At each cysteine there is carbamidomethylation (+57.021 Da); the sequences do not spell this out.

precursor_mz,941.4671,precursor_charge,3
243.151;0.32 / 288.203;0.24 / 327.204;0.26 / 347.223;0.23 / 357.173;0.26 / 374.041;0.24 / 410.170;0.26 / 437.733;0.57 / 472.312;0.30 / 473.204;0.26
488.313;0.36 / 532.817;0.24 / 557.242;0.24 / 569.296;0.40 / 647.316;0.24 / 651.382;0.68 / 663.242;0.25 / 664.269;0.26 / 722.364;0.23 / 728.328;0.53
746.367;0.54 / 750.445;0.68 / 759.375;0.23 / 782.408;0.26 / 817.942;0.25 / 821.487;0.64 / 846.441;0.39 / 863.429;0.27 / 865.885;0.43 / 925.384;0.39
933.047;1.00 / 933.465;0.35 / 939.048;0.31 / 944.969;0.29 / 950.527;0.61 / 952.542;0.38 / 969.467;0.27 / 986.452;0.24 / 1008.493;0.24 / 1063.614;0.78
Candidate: AVFNYDFDSLTNDTGVIEAVYTVLR (0.90)
Modified residues: none
Elemental formula: C128H192N30O42
Monoisotopic mass: 2821.3810 Da
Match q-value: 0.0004
Precursor neutral mass: 2821.379 Da
Order not shown by the fragments: A1-V16, T22-V23, L24-R25
Assignments: 288.203 y_2 +LR; 488.313 y_4 +TV; 651.382 y_5 +Y; 750.445 y_6 +V; 821.487 y_7 +A; 950.527 y_8 +E; 1063.614 y_9 +I

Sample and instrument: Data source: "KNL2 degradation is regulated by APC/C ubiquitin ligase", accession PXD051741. Taxon: Arabidopsis thaliana. The sample: extract: IgG bead affinity purification, in-gel tryptic digest. The peptides result from digestion with trypsin. The data come from maXis.